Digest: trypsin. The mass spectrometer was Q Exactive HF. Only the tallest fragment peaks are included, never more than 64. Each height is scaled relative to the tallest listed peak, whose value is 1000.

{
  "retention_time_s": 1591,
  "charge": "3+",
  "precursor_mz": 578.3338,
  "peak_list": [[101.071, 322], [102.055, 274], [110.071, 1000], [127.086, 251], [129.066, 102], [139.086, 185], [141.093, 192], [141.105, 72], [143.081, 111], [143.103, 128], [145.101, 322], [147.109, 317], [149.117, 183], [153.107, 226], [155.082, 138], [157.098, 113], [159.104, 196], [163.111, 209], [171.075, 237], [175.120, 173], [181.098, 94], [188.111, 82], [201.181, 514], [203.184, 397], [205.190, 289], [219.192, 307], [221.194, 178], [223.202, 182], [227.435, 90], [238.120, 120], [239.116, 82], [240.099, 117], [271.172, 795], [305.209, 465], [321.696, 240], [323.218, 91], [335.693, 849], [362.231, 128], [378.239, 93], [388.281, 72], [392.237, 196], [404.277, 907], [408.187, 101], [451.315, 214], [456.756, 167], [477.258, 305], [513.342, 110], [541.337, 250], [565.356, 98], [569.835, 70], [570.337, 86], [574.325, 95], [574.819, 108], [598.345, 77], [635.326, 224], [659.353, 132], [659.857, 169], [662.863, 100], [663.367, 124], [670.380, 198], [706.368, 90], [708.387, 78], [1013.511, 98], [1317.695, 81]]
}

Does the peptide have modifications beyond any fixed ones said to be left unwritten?
Yes. To be listed: an iTRAQ 8-plex tag on the N-terminus and an iTRAQ 8-plex tag on K9.

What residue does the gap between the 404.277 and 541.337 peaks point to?
Subtraction gives 137.060, which matches the residue mass of histidine (H) (137.059).

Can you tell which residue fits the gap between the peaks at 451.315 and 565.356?
A residue mass of 114.043, that of asparagine (N), matches the observed gap of 114.041.

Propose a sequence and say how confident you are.
(+304.21)-VHELEQQNK(+304.21) - fairly high

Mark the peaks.
| m/z | ion |
|---|---|
| 101.071 | imm. Q |
| 102.055 | imm. E |
| 110.071 | imm. H |
| 271.172 | b2 2+ |
| 305.209 | cleaved tag |
| 335.693 | b3 2+ |
| 392.237 | b4 2+ |
| 404.277 | b1 |
| 451.315 | y1 |
| 456.756 | b5 2+ |
| 513.342 | a2 |
| 541.337 | b2 |
| 565.356 | y2 |
| 670.380 | b3 |